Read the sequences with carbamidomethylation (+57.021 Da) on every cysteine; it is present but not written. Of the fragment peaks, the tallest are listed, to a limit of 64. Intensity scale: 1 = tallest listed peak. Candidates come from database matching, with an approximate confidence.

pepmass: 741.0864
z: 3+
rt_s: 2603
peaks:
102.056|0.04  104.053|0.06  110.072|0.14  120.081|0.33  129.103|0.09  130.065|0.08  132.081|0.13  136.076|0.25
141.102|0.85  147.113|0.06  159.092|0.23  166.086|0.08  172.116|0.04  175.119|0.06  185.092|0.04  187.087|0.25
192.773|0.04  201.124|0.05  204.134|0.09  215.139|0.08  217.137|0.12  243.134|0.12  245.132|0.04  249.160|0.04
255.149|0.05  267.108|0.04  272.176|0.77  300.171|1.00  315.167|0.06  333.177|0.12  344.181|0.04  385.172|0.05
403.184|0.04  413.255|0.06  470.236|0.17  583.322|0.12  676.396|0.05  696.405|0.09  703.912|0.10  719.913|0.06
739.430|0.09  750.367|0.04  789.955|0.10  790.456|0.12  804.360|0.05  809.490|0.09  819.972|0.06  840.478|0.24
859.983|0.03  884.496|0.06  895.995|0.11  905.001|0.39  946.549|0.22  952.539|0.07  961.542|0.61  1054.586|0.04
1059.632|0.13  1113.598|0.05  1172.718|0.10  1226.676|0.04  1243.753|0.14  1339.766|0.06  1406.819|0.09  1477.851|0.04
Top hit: LWIETTAYALLHLLLHEGK
Match confidence: 0.99
Modifications: none | Elemental formula: C106H165N25O27 | Calculated mass: 2220.2307 Da | Precursor error: +3.0 ppm | Bond coverage: 18 of 18 | Precursor neutral mass: 2220.237 Da | Residues whose order the peaks leave open: none
Identified fragments:
102.056,imm(E)
110.072,imm(H)
129.103,y1-H2O
136.076,imm(Y)
147.113,y1
159.092,imm(W)
204.134,y2
215.139,internal-IE-CO
243.134,internal-IE
267.108,internal-HE
272.176,a2
300.171,b2
315.167,y3-H2O
333.177,y3
344.181,internal-IET
403.184,internal-ETTA
413.255,b3
470.236,y4
583.322,y5
696.405,y6
703.912,y12^2
739.430,y13^2
789.955,y14^2
790.456,y14^2 M+1
809.490,y7
819.972,b14^2
840.478,y15^2
895.995,y16-H2O^2
905.001,y16^2
946.549,y8
952.539,y17-H2O^2
961.542,y17^2
1054.586,y18^2
1059.632,y9
1172.718,y10
1243.753,y11
1406.819,y12
1477.851,y13

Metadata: The sample originates from Homo sapiens. Recorded for this sample: material: blood plasma. Fragmentation mode: HCD.